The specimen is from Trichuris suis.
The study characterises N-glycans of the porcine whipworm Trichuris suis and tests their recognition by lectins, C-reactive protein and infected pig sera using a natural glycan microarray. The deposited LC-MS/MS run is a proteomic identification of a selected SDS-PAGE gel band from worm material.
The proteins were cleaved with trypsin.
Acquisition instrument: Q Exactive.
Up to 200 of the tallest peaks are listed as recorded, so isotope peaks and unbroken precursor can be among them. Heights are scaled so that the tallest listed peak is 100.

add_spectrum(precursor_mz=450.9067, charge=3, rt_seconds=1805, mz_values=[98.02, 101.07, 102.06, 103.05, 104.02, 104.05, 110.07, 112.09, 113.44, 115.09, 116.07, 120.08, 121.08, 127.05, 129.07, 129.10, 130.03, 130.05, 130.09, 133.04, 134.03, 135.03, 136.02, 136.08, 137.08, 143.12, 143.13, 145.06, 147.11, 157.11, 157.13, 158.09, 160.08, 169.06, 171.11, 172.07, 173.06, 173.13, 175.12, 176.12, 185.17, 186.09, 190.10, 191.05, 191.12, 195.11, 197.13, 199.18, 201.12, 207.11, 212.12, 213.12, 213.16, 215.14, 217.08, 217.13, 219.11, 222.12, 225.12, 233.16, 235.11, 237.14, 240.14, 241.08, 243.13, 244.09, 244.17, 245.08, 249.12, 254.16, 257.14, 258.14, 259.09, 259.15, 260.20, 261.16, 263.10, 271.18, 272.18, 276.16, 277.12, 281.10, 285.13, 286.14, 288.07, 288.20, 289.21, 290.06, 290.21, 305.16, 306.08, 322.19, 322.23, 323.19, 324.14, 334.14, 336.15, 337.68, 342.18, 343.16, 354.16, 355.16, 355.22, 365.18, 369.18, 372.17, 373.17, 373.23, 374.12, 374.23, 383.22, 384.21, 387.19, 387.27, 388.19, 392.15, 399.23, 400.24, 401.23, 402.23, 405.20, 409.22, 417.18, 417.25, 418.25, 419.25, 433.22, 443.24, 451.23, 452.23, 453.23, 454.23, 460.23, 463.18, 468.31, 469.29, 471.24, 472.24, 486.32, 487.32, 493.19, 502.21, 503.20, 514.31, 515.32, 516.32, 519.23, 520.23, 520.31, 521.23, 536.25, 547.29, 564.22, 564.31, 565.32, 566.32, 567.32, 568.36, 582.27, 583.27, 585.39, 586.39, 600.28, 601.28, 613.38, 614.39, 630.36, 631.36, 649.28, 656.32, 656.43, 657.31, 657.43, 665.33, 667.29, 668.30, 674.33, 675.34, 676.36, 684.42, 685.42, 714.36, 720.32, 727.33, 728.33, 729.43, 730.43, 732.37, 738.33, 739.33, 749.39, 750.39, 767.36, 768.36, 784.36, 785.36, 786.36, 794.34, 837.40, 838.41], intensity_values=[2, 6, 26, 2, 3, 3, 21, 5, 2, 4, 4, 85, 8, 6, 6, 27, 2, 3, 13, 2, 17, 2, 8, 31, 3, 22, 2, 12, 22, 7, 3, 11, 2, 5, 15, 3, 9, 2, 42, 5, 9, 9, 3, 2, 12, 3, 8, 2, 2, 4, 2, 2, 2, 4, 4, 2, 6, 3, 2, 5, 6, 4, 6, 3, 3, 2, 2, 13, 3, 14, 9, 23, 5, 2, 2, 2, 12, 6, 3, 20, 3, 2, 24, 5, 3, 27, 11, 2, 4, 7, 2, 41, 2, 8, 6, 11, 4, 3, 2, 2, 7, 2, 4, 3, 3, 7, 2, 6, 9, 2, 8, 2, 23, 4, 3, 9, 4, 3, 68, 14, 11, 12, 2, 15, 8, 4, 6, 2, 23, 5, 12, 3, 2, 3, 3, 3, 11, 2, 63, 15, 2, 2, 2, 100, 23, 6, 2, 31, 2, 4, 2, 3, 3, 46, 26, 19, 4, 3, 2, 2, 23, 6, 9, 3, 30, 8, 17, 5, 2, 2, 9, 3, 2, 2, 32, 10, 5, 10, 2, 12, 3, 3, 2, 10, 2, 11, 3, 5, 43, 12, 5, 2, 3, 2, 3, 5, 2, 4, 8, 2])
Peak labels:
mz,ion
147.11,y(1) +K
276.16,y(2) +E
405.20,y(3) +E
520.23,y(4) +D
667.29,y(5) +F
738.33,y(6) +A
837.40,y(7) +V
254.16,b(2) +RP
401.23,b(3) +F
514.31,b(4) +I
613.38,b(5) +V
684.42,b(6) +A
129.10,y(1)-H2O
130.09,y(1)-NH3
258.14,y(2)-H2O
387.19,y(3)-H2O
502.21,y(4)-H2O
649.28,y(5)-H2O
720.32,y(6)-H2O
237.14,b(2)-NH3
383.22,b(3)-H2O
373.23,a(3)
486.32,a(4)
585.39,a(5)
334.14,int. AFD
374.12,int. DEE
392.15,int. FDE
463.18,int. AFDE
102.06,imm. E
112.09,imm. R-NH3
120.08,imm. F
121.08,imm. F 13C
259.15,y(2)-H2O 13C
388.19,y(3)-H2O 13C
402.23,b(3) 13C
487.32,a(4) 13C
515.32,b(4) 13C
516.32,b(4) 13C2
521.23,y(4) 13C
586.39,a(5) 13C
614.39,b(5) 13C
668.30,y(5) 13C
685.42,b(6) 13C
739.33,y(6) 13C
838.41,y(7) 13C
Candidate sequences:
1. RPFIVAFDEEK (prob. 0.99)
Modified residues: none
Formula: C63H95N15O18
Mass error: +0.2 ppm
Backbone bonds with an ion: 9 of 10
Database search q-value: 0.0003
Protein match: Protein disulfide-isomerase (M513_04105, A0A085NG06)
Position in protein: 309-319